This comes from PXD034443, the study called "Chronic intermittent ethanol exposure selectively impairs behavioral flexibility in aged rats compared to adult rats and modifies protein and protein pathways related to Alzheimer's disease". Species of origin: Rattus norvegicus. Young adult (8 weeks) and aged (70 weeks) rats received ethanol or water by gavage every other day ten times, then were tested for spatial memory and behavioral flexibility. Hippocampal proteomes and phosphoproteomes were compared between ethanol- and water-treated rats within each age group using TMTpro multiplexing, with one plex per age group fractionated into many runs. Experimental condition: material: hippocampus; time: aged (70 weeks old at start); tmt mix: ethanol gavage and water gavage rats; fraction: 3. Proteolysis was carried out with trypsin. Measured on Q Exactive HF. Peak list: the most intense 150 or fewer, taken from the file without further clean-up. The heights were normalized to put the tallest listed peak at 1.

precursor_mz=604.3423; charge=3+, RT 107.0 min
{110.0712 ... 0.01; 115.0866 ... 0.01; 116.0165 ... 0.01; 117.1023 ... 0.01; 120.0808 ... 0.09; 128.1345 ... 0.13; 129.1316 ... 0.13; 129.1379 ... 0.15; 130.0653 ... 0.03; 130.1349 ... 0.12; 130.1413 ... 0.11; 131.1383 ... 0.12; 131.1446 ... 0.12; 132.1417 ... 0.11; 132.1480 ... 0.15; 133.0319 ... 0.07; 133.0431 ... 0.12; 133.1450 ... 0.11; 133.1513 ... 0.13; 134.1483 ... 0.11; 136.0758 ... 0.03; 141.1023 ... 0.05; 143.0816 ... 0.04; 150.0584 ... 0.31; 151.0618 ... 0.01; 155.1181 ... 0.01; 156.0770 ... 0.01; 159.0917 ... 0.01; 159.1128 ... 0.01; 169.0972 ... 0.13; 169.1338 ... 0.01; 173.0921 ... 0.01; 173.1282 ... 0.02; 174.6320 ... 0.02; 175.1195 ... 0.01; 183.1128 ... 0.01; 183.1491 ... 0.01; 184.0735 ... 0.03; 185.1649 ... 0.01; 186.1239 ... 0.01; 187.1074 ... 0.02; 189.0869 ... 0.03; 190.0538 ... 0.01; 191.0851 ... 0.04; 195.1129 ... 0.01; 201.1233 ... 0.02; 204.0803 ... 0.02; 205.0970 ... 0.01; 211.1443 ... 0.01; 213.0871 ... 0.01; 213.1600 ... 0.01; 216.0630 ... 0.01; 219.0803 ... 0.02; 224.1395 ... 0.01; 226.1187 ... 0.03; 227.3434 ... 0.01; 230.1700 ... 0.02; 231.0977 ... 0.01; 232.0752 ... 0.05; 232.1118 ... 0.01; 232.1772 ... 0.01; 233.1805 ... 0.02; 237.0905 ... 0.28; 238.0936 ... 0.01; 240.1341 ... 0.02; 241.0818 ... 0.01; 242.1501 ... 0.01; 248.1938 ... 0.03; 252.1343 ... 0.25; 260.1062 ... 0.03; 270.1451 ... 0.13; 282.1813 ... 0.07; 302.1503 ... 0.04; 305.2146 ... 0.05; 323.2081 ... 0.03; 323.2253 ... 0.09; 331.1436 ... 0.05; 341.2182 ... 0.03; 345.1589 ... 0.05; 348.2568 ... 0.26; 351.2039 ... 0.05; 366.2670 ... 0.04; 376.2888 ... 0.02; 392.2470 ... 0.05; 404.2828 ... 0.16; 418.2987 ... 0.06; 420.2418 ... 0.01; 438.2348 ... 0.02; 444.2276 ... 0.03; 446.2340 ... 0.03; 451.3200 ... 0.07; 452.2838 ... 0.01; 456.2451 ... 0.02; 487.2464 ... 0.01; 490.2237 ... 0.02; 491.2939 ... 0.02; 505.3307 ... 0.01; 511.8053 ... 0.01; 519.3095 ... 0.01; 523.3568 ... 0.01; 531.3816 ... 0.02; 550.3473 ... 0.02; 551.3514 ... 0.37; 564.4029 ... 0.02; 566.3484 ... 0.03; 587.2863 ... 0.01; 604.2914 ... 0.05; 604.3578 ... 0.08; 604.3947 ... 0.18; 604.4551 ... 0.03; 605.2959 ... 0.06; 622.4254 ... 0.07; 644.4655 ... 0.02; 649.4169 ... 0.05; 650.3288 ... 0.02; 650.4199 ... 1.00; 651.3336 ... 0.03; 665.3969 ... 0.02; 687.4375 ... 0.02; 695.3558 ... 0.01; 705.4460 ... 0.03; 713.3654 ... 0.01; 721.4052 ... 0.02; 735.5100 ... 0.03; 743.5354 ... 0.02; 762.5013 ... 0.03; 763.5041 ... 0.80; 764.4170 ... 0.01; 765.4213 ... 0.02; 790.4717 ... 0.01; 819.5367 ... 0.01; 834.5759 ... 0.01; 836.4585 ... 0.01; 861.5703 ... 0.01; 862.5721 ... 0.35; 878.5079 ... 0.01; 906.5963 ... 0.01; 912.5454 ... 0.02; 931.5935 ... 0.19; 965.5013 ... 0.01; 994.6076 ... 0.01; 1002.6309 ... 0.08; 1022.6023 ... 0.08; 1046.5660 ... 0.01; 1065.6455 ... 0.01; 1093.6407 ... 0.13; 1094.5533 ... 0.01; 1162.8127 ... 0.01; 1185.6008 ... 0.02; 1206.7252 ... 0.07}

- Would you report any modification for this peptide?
  Yes. To be listed: a TMTpro tag on the N-terminus and carbamidomethylation on C6.

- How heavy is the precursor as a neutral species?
  In daltons, 1810.005, from (m/z − 1.00728) × 3.

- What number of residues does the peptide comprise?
  It contains 14 residues.

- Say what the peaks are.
  120.0808 → imm(F)
128.1345 → tag reporter
129.1316 → tag reporter
129.1379 → tag reporter
130.1349 → tag reporter
130.1413 → tag reporter
131.1383 → tag reporter
131.1446 → tag reporter
132.1417 → tag reporter
132.1480 → tag reporter
133.0431 → imm(C(cam))
133.1450 → tag reporter
133.1513 → tag reporter
134.1483 → tag reporter
141.1023 → internal PA-CO
150.0584 → y1
151.0618 → y1 M+1
159.1128 → internal VS-CO
169.0972 → internal PA
173.0921 → internal AT
173.1282 → internal TV-CO
183.1128 → internal TV-H2O
183.1491 → internal LP-CO
185.1649 → internal VI-CO
187.1074 → internal VS
201.1233 → internal TV
204.0803 → internal C[Carbamidomethyl]A-CO
211.1443 → internal LP
213.1600 → internal VI
219.0803 → y2-H2O
232.0752 → internal C[Carbamidomethyl]A
232.1118 → internal VC[Carbamidomethyl]-CO
237.0905 → y2
238.0936 → y2 M+1
252.1343 → internal PAT-H2O
260.1062 → internal VC[Carbamidomethyl]
270.1451 → internal PAT
282.1813 → internal ALP
305.2146 → whole tag
331.1436 → internal VC[Carbamidomethyl]A
345.1589 → internal C[Carbamidomethyl]AL
376.2888 → a1
404.2828 → b1
444.2276 → internal IVC[Carbamidomethyl]A
456.2451 → internal PATVS
523.3568 → a2
551.3514 → b2
587.2863 → y6-H2O
622.4254 → a3
650.4199 → b3
735.5100 → a4
763.5041 → b4
834.5759 → a5
862.5721 → b5
994.6076 → a6
1022.6023 → b6
1065.6455 → a7
1093.6407 → b7
1206.7252 → b8

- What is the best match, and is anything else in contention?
  [TMTpro]-VFVIVC[Carbamidomethyl]ALPATVSM 99%

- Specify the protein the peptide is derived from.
  Synaptic vesicle glycoprotein 2B (Sv2b, Q63564), residues 278 to 291.

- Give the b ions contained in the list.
  b1, b2, b3, b4, b5, b6, b7 and b8.

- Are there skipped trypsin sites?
  Zero.

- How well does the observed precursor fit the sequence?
  The expected m/z is 604.3425, making the error -0.4 ppm.